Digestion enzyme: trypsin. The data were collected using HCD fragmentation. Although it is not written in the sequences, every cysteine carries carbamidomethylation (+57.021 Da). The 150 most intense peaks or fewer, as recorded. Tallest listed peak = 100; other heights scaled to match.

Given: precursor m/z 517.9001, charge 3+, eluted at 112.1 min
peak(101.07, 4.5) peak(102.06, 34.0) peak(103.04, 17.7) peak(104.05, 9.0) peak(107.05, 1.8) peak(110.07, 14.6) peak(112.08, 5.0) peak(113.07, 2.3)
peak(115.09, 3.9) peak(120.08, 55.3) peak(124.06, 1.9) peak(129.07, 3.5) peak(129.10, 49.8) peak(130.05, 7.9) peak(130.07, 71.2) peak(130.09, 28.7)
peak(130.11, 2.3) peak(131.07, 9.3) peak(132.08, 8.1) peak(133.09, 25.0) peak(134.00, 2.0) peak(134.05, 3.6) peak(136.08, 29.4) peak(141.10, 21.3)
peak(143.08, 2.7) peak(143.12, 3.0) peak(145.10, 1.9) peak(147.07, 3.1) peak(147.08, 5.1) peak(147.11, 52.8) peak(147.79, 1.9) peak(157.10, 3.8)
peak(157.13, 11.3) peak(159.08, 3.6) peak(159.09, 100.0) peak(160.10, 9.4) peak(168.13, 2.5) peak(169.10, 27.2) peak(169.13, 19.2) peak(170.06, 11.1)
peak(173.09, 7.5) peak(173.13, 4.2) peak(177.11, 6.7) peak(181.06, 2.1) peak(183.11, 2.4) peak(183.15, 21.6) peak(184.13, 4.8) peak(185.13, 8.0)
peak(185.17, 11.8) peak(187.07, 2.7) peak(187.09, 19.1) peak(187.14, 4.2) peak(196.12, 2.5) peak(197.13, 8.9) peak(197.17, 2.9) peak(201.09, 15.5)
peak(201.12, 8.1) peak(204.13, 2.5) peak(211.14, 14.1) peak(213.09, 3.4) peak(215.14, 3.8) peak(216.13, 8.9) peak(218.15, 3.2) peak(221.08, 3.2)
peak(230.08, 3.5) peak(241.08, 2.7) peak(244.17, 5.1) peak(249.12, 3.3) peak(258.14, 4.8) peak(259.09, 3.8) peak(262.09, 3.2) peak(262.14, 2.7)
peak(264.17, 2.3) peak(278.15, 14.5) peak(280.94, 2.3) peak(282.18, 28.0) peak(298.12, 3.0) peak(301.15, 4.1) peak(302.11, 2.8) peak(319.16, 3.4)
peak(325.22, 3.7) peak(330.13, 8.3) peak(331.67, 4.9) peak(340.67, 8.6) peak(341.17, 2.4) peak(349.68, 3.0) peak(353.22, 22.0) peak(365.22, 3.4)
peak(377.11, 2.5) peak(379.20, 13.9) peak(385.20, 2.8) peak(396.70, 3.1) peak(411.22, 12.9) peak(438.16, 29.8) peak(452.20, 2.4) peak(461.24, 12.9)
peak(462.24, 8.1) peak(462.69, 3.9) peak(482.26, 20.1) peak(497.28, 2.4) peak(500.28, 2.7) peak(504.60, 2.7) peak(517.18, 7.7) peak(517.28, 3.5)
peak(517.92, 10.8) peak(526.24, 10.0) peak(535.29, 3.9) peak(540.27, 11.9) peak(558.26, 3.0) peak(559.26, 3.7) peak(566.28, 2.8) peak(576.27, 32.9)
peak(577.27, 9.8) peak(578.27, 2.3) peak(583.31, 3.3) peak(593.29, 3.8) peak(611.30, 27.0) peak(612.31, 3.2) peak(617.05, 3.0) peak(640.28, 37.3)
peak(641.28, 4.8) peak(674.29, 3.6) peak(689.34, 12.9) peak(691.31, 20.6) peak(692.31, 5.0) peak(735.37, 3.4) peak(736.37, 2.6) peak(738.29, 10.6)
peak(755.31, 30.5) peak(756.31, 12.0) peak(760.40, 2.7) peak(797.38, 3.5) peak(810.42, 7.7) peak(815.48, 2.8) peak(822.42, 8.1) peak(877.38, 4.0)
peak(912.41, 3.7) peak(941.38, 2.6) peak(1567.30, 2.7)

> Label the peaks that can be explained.
y1 = 147.11 | y2 = 278.15 | y3 = 379.20 | y4 = 526.24 | y5 = 640.28 | y6 = 755.31 | y7 = 941.38 | b2 = 169.10 | b3 = 282.18 | b4 = 353.22 | b5 = 482.26 | b6 = 611.30 | b7 = 797.38 | b8 = 912.41 | y1-H2O = 129.10 | y1-NH3 = 130.09 | y4-CH4SO = 462.24 | y6-CH4SO = 691.31 | y6-NH3 = 738.29 | y7-NH3^2 = 462.69 | b3-H2O = 264.17 | a2 = 141.10 | a4 = 325.22 | a6 = 583.31 | internal AEE = 330.13 | internal DNM(+15.99) = 377.11 | internal PLAE = 411.22 | internal PLAEE = 540.27 | E immonium = 102.06 | M immonium = 104.05 | W immonium = 159.09 | W immonium 13C = 160.10 | b6 13C = 612.31 | y5 13C = 641.28 | y6-CH4SO 13C = 692.31 | y6 13C = 756.31

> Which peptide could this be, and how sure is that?
APLAEEWDNM(+15.99)TMK
Est. probability: 99%

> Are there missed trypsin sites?
None were missed.

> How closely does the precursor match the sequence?
The error is +2.5 ppm, given a calculated m/z of 517.8988.